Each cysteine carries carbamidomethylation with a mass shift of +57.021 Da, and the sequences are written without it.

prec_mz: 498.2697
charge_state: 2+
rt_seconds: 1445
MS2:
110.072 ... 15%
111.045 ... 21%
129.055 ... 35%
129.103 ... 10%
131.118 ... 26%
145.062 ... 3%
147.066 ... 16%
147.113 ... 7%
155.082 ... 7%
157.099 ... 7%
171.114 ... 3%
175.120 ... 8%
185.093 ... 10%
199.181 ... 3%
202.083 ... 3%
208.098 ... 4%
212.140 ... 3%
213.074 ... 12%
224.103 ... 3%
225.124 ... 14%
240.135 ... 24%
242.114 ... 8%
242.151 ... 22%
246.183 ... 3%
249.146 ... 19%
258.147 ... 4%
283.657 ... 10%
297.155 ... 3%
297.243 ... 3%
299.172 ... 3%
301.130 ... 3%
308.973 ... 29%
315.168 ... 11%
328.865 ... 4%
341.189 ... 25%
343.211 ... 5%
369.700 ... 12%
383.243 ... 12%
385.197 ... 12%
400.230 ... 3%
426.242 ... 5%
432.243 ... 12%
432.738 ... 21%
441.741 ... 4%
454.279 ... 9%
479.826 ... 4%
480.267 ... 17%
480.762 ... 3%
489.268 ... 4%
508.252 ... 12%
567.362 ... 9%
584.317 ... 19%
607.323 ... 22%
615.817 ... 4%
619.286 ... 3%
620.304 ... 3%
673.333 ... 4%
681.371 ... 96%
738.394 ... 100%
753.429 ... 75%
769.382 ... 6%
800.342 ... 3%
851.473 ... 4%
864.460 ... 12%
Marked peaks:
ion	m/z
y8	738.394
y7	681.371
y7 2+	341.189
b3-H2O	240.135
y5 2+	249.146
y6	584.317
y8 2+	369.700
b4	315.168
y6-H2O 2+	283.657
internal PS	185.093
internal GPS	242.114
y1	175.120
internal GP	155.082
internal PS-CO	157.099
y3	343.211
y9 2+	426.242
precursor-H2O 2+	489.268
y9	851.473
b3	258.147
y4	400.230
b4-H2O	297.155
internal GPS-H2O	224.103
internal LG	171.114
b2	145.062
Top candidate: GSLGPSPGPAR (very strong)
Formula: C42H70N14O14 | Theoretical neutral mass: 994.5196 Da | Error: +5.3 ppm | Bond coverage: 8 of 10 | From protein: tRNA-splicing endonuclease subunit Sen54 (TSEN54, Q7Z6J9) | Protein's organism: Homo sapiens | Precursor neutral mass: 994.525 Da | Stretches of unproven order: G1-S2, P9-A10

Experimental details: The origin of the sample is Homo sapiens. Precursor fragmentation: HCD.